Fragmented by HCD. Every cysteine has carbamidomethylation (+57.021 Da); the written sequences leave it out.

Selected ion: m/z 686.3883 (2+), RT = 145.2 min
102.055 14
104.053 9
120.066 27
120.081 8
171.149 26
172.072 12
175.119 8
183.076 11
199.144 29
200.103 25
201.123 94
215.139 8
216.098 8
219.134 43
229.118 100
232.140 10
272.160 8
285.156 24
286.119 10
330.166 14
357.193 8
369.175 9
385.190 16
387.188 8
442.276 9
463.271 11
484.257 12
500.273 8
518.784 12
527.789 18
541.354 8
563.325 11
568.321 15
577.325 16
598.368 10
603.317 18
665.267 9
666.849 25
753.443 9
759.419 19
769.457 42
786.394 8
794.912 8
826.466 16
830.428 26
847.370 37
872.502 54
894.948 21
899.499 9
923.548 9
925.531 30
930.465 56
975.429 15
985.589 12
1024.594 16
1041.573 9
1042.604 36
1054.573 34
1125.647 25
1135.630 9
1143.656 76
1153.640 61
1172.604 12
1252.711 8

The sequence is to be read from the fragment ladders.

A precursor at m/z 686.3883 with charge 2+ means a neutral mass of 1370.762 Da.

y ions in order from the C-terminus, measured from water plus a proton (19.018):
y1 120.066: +101.048 = T
y2 219.134: +99.068 = V
y(n) 603.317: +384.183 = a gap of unknown composition
y(n) 759.419: +156.102 = R
y(n) 872.502: +113.083 = L/I
y(n) 985.589: +113.087 = L/I
y(n) 1042.604: +57.015 = G
y(n) 1143.656: +101.052 = T
How far from the last y ion to MH+? 228.11 = tentatively D + L/I, or E + V, order unknown

b series from the N-terminal end, starting value H+ (1.007):
b2 229.118: +228.111 = tentatively D + L/I, or E + V, or M + P, order unknown
b3 330.166: +101.048 = T
b4 387.188: +57.022 = G
b5 500.273: +113.085 = L/I
b7 769.457: +269.184 = tentatively L/I + R, order unknown
b(n) 1054.573: +285.116 = a gap of unknown composition
b(n) 1153.640: +99.067 = V
b(n) 1252.711: +99.071 = V
How far from the last b ion to MH+ minus water? 101.05 = T

Result: [228.111 Da]TGLLR[285.116 Da]VVT, incomplete where a mass is shown. L is written for L/I.

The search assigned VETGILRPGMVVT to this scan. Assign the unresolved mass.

The gap of 228.111 is VE, calculated 228.111.
The gap of 285.116 is PGM, calculated 285.115.
The whole peptide comes to 1370.759 Da, against 1370.762 measured.

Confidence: 99%
Fragment assignments: y1-H2O 102.055 | imm(M) 104.053 | y1 120.066 | VV-CO internal 171.149 | VV internal 199.144 | a2 201.123 | y2 219.134 | b2 229.118 | TGI internal 272.160 | b3 330.166 | b4-H2O 369.175 | PGMV internal 385.190 | b4 387.188 | PGMVV internal 484.257 | b5 500.273 | b10-H2O(2+) 518.784 | b10(2+) 527.789 | y11-H2O(2+) 563.325 | b11-H2O(2+) 568.321 | b11(2+) 577.325 | y6 603.317 | y7 759.419 | b7 769.457 | y8 872.502 | y9 985.589 | y10-H2O 1024.594 | y10 1042.604 | b10 1054.573 | y11-H2O 1125.647 | b11-H2O 1135.630 | y11 1143.656 | b11 1153.640 | b12 1252.711